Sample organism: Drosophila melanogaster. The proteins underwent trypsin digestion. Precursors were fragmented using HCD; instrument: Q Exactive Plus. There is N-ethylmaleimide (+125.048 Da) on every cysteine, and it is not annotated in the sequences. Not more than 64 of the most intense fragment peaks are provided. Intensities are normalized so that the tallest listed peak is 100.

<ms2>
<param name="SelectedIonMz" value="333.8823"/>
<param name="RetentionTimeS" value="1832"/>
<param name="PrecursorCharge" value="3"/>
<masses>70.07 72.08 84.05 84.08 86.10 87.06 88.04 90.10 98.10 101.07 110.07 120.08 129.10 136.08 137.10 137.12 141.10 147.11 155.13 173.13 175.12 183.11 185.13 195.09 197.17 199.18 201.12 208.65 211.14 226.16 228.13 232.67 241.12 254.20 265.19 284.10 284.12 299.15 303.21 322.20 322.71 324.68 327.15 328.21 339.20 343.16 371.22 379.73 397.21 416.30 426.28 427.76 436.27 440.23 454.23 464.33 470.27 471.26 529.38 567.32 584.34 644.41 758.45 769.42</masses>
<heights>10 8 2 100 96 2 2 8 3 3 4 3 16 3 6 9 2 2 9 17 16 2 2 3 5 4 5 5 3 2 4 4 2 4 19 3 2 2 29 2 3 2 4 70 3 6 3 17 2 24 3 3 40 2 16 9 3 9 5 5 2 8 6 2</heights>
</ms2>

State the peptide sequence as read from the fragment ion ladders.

For the precursor at m/z 333.8823 in charge state 3+, the neutral mass is 998.625 Da.

y-ion ladder, read starting at the C-terminus, from H2O plus a proton (19.018):
y1 175.12: +156.10 = R
y2 303.21: +128.09 = K
y3 416.30: +113.09 = L/I
y4 529.38: +113.08 = L/I
y5 644.41: +115.03 = D
y6 758.45: +114.04 = N
Remaining mass between the last y ion and MH+: 241.18 = possibly K + L/I

b series, N-terminal end first, starting from the mass of a proton (1.007):
b 471.26: +470.25 = a stretch of undetermined residues
b 584.34: +113.08 = L/I
Whole peptide (MH+, less water) minus the last b ion: 397.28 = a stretch of undetermined residues

Reading, N- to C-terminus: (241.18 Da)NDLLKR (unresolved stretches are given as masses). I and L are not distinguished.

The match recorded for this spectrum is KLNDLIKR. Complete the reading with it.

- KL: calculated 241.179, observed 241.18
Calculated mass 998.624 Da; observed 998.625 Da.

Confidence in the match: 99%
Peak labels: 84.08 is imm K-NH3 | 86.10 is imm L/I | 87.06 is imm N | 88.04 is imm D | 175.12 is y1 | 208.65 is y3²⁺ | 228.13 is internal LN | 265.19 is y4²⁺ | 303.21 is y2 | 322.71 is y5²⁺ | 328.21 is parent-NH3³⁺ | 339.20 is b3-NH3 | 343.16 is internal LND | 371.22 is y6-NH3²⁺ | 379.73 is y6²⁺ | 416.30 is y3 | 427.76 is y7-NH3²⁺ | 436.27 is y7²⁺ | 454.23 is b4-NH3 | 471.26 is b4 | 529.38 is y4 | 567.32 is b5-NH3 | 584.34 is b5 | 644.41 is y5 | 758.45 is y6